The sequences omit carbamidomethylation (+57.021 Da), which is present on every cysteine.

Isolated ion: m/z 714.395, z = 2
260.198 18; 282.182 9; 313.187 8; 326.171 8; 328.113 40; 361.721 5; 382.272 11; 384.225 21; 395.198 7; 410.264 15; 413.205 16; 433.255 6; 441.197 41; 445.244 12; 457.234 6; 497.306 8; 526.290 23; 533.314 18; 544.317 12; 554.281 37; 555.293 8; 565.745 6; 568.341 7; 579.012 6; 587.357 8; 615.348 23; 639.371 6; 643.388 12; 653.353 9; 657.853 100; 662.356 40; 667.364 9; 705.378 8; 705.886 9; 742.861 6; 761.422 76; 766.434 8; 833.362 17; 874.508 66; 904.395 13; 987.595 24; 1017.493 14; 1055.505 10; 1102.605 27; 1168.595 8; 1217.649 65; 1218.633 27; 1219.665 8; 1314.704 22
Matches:
1. LPDDLLVECLLK, secure
Calculated monoisotopic mass: 1426.7742 Da; Cleavages seen: 10 of 11; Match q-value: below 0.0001; Protein: Enoyl-CoA hydratase/isomerase family protein (MXAN_5593, Q1D0U1); Position in protein: 82-93; Taxon: Myxococcus xanthus; Neutral mass: 1426.775 Da; Residues whose order the peaks leave open: L11-K12
What each peak is:
  260.198 y2
  326.171 b3
  328.113 int PDD
  413.205 a4
  441.197 b4
  526.290 a5
  533.314 y4
  554.281 b5
  639.371 a6
  653.353 int PDDLLV
  657.853 y11(2+)
  662.356 y5
  667.364 b6
  705.378 precursor-H2O(2+)
  705.886 precursor-NH3(2+)
  761.422 y6
  766.434 b7
  874.508 y7
  987.595 y8
  1055.505 b9
  1102.605 y9
  1168.595 b10
  1217.649 y10
  1314.704 y11

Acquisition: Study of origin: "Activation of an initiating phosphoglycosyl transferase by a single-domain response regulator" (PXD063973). The sample originates from Myxococcus xanthus DK 1622. Conditions of this sample: strain: DK1622 background; material: cells. Enzyme: trypsin. Measured on Orbitrap Exploris 480 (HCD).